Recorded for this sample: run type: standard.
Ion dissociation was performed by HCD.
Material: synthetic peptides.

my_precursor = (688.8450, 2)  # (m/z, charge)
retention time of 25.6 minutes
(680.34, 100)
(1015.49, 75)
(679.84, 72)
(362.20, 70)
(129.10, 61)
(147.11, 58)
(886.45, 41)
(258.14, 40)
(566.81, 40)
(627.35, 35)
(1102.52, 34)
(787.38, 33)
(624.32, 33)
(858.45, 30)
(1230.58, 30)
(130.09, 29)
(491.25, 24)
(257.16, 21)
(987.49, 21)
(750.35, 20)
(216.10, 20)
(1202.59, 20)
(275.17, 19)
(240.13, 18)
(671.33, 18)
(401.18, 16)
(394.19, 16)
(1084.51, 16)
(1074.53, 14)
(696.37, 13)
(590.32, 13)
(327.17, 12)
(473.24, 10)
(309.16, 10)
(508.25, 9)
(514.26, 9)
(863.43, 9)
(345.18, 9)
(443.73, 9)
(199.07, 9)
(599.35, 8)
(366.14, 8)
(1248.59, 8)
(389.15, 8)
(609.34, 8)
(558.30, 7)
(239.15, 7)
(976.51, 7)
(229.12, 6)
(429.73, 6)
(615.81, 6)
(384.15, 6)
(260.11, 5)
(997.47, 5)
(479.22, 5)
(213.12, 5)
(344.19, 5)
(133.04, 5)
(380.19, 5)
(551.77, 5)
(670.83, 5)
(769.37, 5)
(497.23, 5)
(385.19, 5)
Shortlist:
1) EDRLLC(+57.02)VESQK | confident
PTMs: carbamidomethylation on C6
Mass error: -0.8 ppm
Explained intensity: 90%
Observed mass: 1375.675 Da
Order not fixed by the main ion series: none
Marked peaks:
147.11 y1
275.17 y2
362.20 y3
491.25 y4
590.32 y5
750.35 y6
863.43 y7
976.51 y8
566.81 y9 2+
624.32 y10 2+
401.18 b3
514.26 b4
627.35 b5
787.38 b6
394.19 b6 2+
886.45 b7
443.73 b7 2+
1015.49 b8
508.25 b8 2+
1102.52 b9
551.77 b9 2+
1230.58 b10
129.10 y1-H2O
130.09 y1-NH3
257.16 y2-H2O
258.14 y2-NH3
344.19 y3-H2O
345.18 y3-NH3
473.24 y4-H2O
558.30 y9-NH3 2+
615.81 y10-NH3 2+
384.15 b3-NH3
497.23 b4-NH3
609.34 b5-H2O
769.37 b6-H2O
385.19 b6-H2O 2+
997.47 b8-H2O
1084.51 b9-H2O
599.35 a5
858.45 a7
987.49 a8
1074.53 a9
1202.59 a10
679.84 precursor-H2O 2+
680.34 precursor-NH3 2+
216.10 SQ internal
229.12 VE internal
260.11 C(+57.02)V internal
389.15 C(+57.02)VE internal
133.04 C(cam) immonium